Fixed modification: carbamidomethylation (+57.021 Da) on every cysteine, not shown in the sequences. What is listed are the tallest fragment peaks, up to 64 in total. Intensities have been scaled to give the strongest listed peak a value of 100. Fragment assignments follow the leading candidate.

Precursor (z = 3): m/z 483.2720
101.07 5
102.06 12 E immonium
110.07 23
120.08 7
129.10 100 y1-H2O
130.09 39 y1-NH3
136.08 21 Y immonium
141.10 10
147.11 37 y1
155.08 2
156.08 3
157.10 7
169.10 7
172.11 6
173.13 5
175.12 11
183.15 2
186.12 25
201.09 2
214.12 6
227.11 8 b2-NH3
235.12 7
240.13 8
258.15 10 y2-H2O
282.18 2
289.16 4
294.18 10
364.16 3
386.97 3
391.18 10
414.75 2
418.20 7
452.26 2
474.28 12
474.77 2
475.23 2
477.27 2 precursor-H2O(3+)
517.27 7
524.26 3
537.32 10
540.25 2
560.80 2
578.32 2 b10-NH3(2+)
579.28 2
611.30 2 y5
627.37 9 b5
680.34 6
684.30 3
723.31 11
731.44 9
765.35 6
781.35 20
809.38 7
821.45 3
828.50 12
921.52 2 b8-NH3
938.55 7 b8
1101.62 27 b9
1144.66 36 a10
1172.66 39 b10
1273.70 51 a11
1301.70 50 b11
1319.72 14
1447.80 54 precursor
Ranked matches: {"SRLNRPLTYAEK": "very strong"}
Modifications: none | Monoisotopic mass: 1446.7943 Da | Cleavages seen: 6 of 11 | Neutral mass: 1446.794 Da | Order not shown by the fragments: S1-R5, P6-L7

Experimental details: Species of origin: Verticillium dahliae JR2. Conditions of this sample: strain: JR2; material: mycelium; medium: simulated xylem medium; time: 2 days; extract: GFP pull-down eluate. The digestion used trypsin. Instrument | Q Exactive HF. Fragment peaks have been charge-reduced to 1+ wherever their charge could be determined.